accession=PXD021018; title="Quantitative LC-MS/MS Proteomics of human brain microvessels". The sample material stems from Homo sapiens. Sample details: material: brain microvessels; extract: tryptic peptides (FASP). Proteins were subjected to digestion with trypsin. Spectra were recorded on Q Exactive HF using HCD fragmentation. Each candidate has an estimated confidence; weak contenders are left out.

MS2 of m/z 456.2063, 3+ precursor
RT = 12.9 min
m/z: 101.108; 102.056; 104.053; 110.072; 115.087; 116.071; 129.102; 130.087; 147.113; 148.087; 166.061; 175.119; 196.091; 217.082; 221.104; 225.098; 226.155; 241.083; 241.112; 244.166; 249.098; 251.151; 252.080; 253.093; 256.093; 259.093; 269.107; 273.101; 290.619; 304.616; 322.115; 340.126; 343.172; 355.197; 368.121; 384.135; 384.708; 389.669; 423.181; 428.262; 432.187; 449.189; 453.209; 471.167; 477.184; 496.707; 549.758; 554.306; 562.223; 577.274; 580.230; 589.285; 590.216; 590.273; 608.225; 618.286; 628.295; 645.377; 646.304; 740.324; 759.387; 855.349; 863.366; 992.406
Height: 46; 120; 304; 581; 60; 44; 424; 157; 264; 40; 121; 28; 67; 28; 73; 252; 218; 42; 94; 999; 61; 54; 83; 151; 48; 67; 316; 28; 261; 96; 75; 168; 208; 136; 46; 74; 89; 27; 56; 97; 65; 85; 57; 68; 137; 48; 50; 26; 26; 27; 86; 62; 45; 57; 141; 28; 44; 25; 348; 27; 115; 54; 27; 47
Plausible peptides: {"MHDSHLGSEEPK": "99%"}
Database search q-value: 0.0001 | Taxon: Homo sapiens | Neutral mass: 1365.597 Da | Order taken from the database: S8-E10
Identified fragments: 101.108 [imm K], 102.056 [imm E], 104.053 [imm M], 110.072 [imm H], 129.102 [y1-18], 130.087 [y1-17], 147.113 [y1], 217.082 [int SE], 225.098 [int SH], 226.155 [y2-18], 241.083 [int EE-18], 241.112 [a2], 244.166 [y2], 251.151 [int HL], 253.093 [int HD], 259.093 [int EE], 269.107 [b2], 304.616 [b5^2], 322.115 [int HDS-18], 340.126 [int HDS], 355.197 [y3-18], 384.135 [b3], 389.669 [b7^2], 453.209 [int DSHL], 471.167 [b4], 477.184 [int HDSH], 549.758 [y10^2], 562.223 [b10^2], 580.230 [a5], 589.285 [y5], 590.216 [b5-18], 608.225 [b5], 618.286 [y11^2], 628.295 [y6-18], 646.304 [y6], 759.387 [y7]